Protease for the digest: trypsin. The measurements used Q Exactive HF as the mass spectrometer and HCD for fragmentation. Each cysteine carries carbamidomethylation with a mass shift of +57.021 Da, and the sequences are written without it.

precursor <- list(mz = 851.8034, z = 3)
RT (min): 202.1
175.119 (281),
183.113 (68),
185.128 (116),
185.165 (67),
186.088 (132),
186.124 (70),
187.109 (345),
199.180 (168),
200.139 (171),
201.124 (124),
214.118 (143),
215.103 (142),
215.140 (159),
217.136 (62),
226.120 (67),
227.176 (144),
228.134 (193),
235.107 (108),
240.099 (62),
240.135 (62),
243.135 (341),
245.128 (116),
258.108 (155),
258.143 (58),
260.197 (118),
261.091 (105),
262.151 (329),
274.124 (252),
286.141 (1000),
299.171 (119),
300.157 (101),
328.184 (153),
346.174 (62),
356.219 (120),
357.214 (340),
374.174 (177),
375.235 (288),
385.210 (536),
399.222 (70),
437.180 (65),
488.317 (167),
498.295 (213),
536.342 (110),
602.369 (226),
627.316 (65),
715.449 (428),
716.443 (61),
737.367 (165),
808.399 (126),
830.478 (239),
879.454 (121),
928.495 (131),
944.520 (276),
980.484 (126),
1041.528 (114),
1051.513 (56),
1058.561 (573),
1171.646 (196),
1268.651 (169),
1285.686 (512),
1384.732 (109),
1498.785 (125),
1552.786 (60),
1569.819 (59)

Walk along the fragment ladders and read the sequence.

Precursor m/z 851.8034 at 3+ works out to 2552.388 Da neutral mass.

We read the y series from the C-terminus, starting from water plus a proton (19.018):
y1 175.119: +156.101 = R
y2 262.151: +87.032 = S
y3 375.235: +113.084 = L/I
y4 488.317: +113.082 = L/I
y5 602.369: +114.052 = N
y6 715.449: +113.080 = L/I
y7 830.478: +115.029 = D
y8 944.520: +114.042 = N
y9 1058.561: +114.041 = N
y10 1171.646: +113.085 = L/I
y11 1285.686: +114.040 = N
y13 1498.785: +213.099 = perhaps N + V (order unknown)
y14 1569.819: +71.034 = A
Step from the final y ion to the whole peptide (MH+): 983.58 = a gap, left open

b series | from N-terminus | start H+ (1.007):
b(n) 286.141: +285.134 = perhaps E + R, or V + W (order unknown)
b(n) 385.210: +99.069 = V
b(n) 498.295: +113.085 = L/I

From b 498.295, y 1569.819 and the neutral mass: 486.29 = a gap, left open

Result: {285.134}VL{486.29}A{213.099}NLNNDLNLLSR, incomplete where a mass is shown. L is written for L/I.

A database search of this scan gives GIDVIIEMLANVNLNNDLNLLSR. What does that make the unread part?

The gap of 285.134 is GID, calculated 285.132.
The gap of 486.29 is IEML, calculated 486.251.
The gap of 213.099 is NV, calculated 213.111.
Total: 2552.363 Da calculated, 2552.388 Da from the precursor.

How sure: 99%
Fragment matches:
y(1): 175.119
y(2): 262.151
y(3): 375.235
y(4): 488.317
y(5): 602.369
y(6): 715.449
y(7): 830.478
y(8): 944.520
y(9): 1058.561
y(10): 1171.646
y(11): 1285.686
y(13): 1498.785
y(14): 1569.819
b(3): 286.141
b(4): 385.210
b(5): 498.295
y(2)-NH3: 245.128
y(9)-NH3: 1041.528
y(11)-NH3: 1268.651
a(3): 258.143
a(4): 357.214
int. LS-H2O: 183.113
int. LA: 185.128
int. AN: 186.088
int. NV-CO: 186.124
int. DV-CO: 187.109
int. II-CO: 199.180
int. NL-CO: 200.139
int. LS: 201.124
int. NV: 214.118
int. DV: 215.103
int. IE-CO: 215.140
int. II: 227.176
int. NL: 228.134
int. IE: 243.135
int. EM: 261.091
int. LAN: 299.171
int. IIE: 356.219
int. IEM: 374.174